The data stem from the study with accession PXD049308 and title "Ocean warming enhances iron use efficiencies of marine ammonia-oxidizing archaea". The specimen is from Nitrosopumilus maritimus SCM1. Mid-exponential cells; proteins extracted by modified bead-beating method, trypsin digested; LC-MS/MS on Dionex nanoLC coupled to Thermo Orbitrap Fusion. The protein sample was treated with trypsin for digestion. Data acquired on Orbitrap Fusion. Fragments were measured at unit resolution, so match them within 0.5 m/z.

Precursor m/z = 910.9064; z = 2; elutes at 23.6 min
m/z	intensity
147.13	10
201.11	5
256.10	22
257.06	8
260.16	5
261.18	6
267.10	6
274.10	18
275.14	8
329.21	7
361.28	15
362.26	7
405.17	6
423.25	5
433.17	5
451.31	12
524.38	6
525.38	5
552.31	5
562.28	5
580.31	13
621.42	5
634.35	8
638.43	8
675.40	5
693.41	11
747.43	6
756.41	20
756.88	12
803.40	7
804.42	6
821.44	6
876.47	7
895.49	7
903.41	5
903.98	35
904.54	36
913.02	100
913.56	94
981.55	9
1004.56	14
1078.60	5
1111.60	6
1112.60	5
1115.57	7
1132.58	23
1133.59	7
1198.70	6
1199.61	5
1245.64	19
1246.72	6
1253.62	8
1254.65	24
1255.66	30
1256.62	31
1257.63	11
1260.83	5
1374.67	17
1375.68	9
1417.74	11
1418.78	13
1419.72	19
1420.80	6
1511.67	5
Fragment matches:
y1 +K: 147.13
y2 +I: 260.16
y3 +T: 361.28
y4 +Y: 524.38
y11: 1253.62
b3 +GSE: 274.10
b4 +M: 405.17
b3-H2O: 256.10
Possible identities:
1. GSEMYGSENNDLYTIK	90%
Mods: none
Elemental formula: C77H117N19O30S
Monoisotopic mass: 1819.7934 Da
Mass error: +2.6 ppm
Intensity explained: 11%
Source protein: Chorismate synthase (aroC, A9A230)
Position in protein: 257-272